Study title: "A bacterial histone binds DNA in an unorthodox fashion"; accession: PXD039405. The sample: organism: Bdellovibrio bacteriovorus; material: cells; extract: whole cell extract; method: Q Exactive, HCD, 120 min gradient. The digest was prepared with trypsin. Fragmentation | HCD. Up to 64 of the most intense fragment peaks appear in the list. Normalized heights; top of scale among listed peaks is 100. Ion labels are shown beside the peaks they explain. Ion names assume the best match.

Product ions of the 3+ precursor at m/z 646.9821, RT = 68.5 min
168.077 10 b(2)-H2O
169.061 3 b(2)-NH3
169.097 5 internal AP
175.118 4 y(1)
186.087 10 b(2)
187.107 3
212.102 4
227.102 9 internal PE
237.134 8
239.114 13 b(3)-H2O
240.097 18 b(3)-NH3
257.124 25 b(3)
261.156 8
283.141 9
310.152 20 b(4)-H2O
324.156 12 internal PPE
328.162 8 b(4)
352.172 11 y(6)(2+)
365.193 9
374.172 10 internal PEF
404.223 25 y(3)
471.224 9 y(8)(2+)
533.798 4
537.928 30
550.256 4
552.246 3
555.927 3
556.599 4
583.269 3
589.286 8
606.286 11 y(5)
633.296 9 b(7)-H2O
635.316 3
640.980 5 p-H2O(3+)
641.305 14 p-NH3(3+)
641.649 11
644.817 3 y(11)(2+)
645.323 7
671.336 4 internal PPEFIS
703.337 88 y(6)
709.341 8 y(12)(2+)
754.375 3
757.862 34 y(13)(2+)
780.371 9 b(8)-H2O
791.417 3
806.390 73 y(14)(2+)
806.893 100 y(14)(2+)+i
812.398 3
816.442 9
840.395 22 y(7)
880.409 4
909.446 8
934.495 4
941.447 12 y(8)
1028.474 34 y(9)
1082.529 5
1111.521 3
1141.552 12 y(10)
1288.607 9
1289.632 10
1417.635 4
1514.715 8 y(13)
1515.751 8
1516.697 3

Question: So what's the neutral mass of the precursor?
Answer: The calculation (m/z − 1.00728) × 3 returns 1937.924 Da.

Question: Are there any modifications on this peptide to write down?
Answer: No, none to report.

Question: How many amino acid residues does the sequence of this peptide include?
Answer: Number of residues: 18.

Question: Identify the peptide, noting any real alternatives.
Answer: {"QGAAPPEFISTHPSDQTR": "99%"}

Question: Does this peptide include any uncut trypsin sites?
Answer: Zero.

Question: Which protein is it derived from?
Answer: Peptidase M48 domain-containing protein (B9G79_08795, A0A1Z3N889, Bdellovibrio bacteriovorus), residues 232 to 249.

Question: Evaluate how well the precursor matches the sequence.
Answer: The calculated m/z comes out at 646.9817, for an error of +0.7 ppm.

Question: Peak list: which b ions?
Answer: b2, b3 and b4.